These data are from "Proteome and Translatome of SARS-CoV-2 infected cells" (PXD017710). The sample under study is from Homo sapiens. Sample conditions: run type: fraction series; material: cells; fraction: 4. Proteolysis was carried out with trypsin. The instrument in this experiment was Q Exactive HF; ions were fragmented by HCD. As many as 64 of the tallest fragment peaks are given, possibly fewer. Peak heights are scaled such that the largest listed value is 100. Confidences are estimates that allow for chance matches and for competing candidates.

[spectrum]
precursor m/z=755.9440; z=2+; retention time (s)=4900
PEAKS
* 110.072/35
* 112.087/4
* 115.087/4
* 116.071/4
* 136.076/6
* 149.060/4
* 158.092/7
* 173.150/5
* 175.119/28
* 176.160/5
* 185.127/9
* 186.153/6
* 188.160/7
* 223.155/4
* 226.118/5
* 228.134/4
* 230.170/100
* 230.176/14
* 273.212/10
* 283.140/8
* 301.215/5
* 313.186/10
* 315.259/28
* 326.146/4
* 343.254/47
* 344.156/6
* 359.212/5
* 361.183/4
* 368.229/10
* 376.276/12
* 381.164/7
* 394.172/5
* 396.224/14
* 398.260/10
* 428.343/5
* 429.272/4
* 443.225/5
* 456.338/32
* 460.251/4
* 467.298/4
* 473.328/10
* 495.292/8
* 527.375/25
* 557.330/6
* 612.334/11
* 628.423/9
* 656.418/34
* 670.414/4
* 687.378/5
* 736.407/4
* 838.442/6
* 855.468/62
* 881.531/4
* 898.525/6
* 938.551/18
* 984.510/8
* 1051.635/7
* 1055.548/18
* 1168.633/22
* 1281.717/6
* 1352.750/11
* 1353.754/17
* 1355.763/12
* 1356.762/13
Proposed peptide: [+229.1629]-LLAEPAGGLVGER
Probability: 0.99
Alternatives: n/a
Modified residues: a TMT 6/10/11-plex tag on the N-terminus
Elemental formula: C64[13C]4H116N17[15N]O20
Calculated mass: 1509.8718 Da
Bonds covered: 10 of 12
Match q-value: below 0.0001
Protein match: Inositol-tetrakisphosphate 1-kinase (ITPK1, Q13572)
Position in protein: 341-353
Neutral mass: 1509.873 Da
Assignments: 230.17 intact tag; 855.47 y9+; 343.25 b1+; 656.42 b4+; 456.34 b2+; 175.12 y1+; 315.26 a1+; 527.38 b3+; 1168.63 y12+; 1055.55 y11+; 938.55 b8+; 396.22 int. PAGGL; 628.42 a4+; 185.13 int. LA; 283.14 int. PAGG; 495.29 int. PAGGLV; 984.51 y10+; 158.09 y1-NH3+; 1051.64 b9+; 838.44 y9-NH3+; 344.16 y3-NH3+; 226.12 int. PAG; 428.34 a2+; 443.23 y4-NH3+; 687.38 y7+; 361.18 y3+; 460.25 y4+; 228.13 int. GGL; 881.53 b7+; 112.09 Imm-R-NH3